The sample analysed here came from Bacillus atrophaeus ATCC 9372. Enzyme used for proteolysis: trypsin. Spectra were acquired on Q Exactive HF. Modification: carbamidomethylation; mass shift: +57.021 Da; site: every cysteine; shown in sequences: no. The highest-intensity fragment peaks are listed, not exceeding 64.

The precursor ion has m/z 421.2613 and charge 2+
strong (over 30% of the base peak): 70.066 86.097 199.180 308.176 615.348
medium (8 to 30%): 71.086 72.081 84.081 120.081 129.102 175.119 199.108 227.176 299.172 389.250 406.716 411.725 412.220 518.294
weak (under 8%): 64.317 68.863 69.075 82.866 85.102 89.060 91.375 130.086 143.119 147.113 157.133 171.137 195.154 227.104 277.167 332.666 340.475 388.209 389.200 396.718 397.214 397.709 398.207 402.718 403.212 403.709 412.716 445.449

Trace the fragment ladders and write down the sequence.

Charge 2+ and m/z 421.2613 put the neutral mass of the precursor at 840.508 Da.

y ions, from the C-terminus, starting at water plus a proton (19.018):
y1 175.119: +156.101 = R
y3 389.250: +214.131 = a gap (could be L/I + T, in either order)
y4 518.294: +129.044 = E
y5 615.348: +97.054 = P
Between the last y ion and the whole peptide (MH+): 226.17 = a gap consistent with L/I + L/I

So far the sequence reads {226.17}PE{214.131}R, with masses in place of the unread parts.

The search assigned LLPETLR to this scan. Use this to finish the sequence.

- LL: calculated 226.168, observed 226.17
- TL: calculated 214.132, observed 214.131
Calculated mass 840.507 Da; observed 840.508 Da.

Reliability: 85%
Marked peaks:
175.119,y(1)
389.250,y(3)
518.294,y(4)
615.348,y(5)
308.176,y(5)++
227.176,b(2)
299.172,y(5)-H2O++
199.180,a(2)
199.108,PE-CO internal
227.104,PE internal
70.066,P immonium
86.097,L/I immonium